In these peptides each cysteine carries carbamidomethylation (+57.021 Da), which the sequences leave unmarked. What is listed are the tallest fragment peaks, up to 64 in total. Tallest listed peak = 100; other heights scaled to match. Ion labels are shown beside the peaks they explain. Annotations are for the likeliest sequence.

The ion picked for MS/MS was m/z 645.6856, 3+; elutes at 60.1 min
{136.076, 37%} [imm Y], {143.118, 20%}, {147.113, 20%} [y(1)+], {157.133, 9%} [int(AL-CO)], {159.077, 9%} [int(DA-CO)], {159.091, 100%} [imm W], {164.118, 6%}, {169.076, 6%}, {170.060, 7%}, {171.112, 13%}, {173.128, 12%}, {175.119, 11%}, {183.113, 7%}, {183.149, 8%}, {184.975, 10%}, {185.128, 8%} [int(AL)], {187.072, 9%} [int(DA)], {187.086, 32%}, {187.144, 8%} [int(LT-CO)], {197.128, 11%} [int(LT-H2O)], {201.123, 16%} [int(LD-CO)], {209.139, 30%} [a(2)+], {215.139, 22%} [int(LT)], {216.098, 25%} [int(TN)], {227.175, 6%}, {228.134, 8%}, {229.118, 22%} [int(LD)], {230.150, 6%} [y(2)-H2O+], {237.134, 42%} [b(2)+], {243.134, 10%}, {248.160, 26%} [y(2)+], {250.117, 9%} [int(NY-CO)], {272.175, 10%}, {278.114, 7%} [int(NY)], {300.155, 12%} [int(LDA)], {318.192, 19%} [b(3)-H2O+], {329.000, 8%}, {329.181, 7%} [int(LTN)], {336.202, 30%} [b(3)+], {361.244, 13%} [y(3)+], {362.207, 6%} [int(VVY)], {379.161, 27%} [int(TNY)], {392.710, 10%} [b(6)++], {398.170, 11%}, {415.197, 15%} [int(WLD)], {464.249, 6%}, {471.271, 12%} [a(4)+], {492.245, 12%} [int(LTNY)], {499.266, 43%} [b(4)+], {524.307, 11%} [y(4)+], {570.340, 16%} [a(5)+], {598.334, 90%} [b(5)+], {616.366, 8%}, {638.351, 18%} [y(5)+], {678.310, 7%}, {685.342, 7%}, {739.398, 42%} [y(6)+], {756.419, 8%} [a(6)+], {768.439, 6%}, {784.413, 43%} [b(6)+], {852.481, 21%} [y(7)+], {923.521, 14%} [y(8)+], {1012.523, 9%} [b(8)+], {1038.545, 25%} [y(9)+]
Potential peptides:
1. HVVYVWLDALTNYITK: secure, 99%
PTMs: none; Chemical formula: C93H139N21O24; Calculated monoisotopic mass: 1934.0302 Da; Share of listed intensity explained: 81%; Bonds covered: 14 of 15; From protein: Methionine--tRNA ligase (metG, C7GAP2); Precursor neutral mass: 1934.035 Da

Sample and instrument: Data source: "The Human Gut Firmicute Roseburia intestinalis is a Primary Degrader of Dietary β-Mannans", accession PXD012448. The sample under study is from Roseburia intestinalis L1-82. Proteins were cut into peptides with trypsin. How were the spectra acquired? On Q Exactive, using HCD.